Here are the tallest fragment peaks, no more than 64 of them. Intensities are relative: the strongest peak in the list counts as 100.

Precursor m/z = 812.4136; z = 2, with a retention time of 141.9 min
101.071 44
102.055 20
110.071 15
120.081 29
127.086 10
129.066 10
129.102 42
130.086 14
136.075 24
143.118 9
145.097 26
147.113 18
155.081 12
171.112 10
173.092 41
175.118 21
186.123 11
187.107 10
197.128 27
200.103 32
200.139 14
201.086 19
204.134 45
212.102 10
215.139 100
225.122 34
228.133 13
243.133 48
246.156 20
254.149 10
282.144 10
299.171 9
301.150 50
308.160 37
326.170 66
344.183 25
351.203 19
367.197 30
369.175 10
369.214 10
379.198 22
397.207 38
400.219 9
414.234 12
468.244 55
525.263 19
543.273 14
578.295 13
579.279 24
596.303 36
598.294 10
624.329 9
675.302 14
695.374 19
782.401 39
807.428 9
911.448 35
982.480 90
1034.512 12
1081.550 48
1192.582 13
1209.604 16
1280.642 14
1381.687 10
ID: ELTAQVAESVQTYGK 0.99
Theoretical neutral mass: 1622.8152 Da
Precursor error: -1.6 ppm
Backbone bonds with an ion: 13 of 14
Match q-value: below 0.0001
Organism: Bordetella bronchiseptica
Neutral mass: 1622.813 Da
Peaks accounted for:
101.071 44 Q immonium
102.055 20 a(1)
110.071 15 ?
120.081 29 ?
127.086 10 ?
129.066 10 ?
129.102 42 y(1)-H2O
130.086 14 y(1)-NH3
136.075 24 Y immonium
143.118 9 internal VA-CO
145.097 26 internal TA-CO
147.113 18 y(1)
155.081 12 internal TA-H2O
171.112 10 internal VA
173.092 41 internal TA
175.118 21 ?
186.123 11 y(2)-H2O
187.107 10 y(2)-NH3
197.128 27 ?
200.103 32 internal AQ
200.139 14 internal QV-CO
201.086 19 internal AE
204.134 45 y(2)
212.102 10 ?
215.139 100 a(2)
225.122 34 b(2)-H2O
228.133 13 internal QV
243.133 48 b(2)
246.156 20 ?
254.149 10 ?
282.144 10 ?
299.171 9 internal AQV
301.150 50 internal TAQ
308.160 37 ?
326.170 66 b(3)-H2O
344.183 25 b(3)
351.203 19 ?
367.197 30 y(3)
369.175 10 ?
369.214 10 ?
379.198 22 ?
397.207 38 b(4)-H2O
400.219 9 internal TAQV
414.234 12 internal LTAQ
468.244 55 y(4)
525.263 19 b(5)-H2O
543.273 14 b(5)
578.295 13 y(5)-H2O
579.279 24 y(5)-NH3
596.303 36 y(5)
598.294 10 ?
624.329 9 b(6)-H2O
675.302 14 ?
695.374 19 y(6)
782.401 39 y(7)
807.428 9 ?
911.448 35 y(8)
982.480 90 y(9)
1034.512 12 ?
1081.550 48 y(10)
1192.582 13 y(11)-NH3
1209.604 16 y(11)
1280.642 14 y(12)
1381.687 10 y(13)

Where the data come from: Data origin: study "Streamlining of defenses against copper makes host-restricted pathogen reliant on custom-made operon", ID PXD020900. Organism: Bordetella bronchiseptica. Sample conditions: material: cells; medium: Stainer-Scholte medium. The proteins underwent trypsin digestion. Instrument used: Q Exactive.